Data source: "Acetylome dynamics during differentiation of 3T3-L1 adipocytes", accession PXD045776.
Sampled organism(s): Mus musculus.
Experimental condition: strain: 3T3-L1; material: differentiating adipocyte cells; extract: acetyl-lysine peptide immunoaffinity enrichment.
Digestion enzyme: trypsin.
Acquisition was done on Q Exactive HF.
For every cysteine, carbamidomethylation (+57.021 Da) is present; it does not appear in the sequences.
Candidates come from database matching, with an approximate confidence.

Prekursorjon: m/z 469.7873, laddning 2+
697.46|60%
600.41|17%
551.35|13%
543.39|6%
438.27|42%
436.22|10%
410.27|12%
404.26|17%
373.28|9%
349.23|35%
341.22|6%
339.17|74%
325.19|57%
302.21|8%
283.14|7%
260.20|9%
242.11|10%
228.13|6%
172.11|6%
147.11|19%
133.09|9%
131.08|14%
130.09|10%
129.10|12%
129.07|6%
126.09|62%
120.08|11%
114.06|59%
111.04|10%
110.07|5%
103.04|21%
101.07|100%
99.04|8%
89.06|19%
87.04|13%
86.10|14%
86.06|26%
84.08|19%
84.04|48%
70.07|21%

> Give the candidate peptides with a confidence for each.
[Acetyl]-AQPGK[Acetyl]ILK
Estimated confidence: confident, 99%
Other possibilities: nothing close

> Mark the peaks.
m/z 101.07: Imm-Q
m/z 339.17: b3
m/z 126.09: Imm-K(ac)-NH3
m/z 697.46: y6
m/z 114.06: b1
m/z 325.19: int PGK[Acetyl]
m/z 84.04: Imm-Q-NH3
m/z 438.27: int PGK[Acetyl]I
m/z 349.23: y6++
m/z 86.06: a1
m/z 70.07: Imm-P
m/z 84.08: Imm-K-NH3
m/z 147.11: y1
m/z 600.41: y5
m/z 86.10: Imm-L/I
m/z 551.35: int PGK[Acetyl]IL
m/z 129.10: y1-H2O
m/z 242.11: b2
m/z 130.09: y1-NH3
m/z 260.20: y2
m/z 373.28: y3
m/z 283.14: int QPG
m/z 341.22: int GK[Acetyl]I
m/z 228.13: int GK[Acetyl]
m/z 543.39: y4

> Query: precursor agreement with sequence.
The theoretical value, m/z 469.7871, yields a relative error of +0.4 ppm.

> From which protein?
NEDD8-activating enzyme E1 regulatory subunit (Nae1, Q8VBW6), residues 2 to 9.

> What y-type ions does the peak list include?
y1, y2, y3, y4, y5 and y6.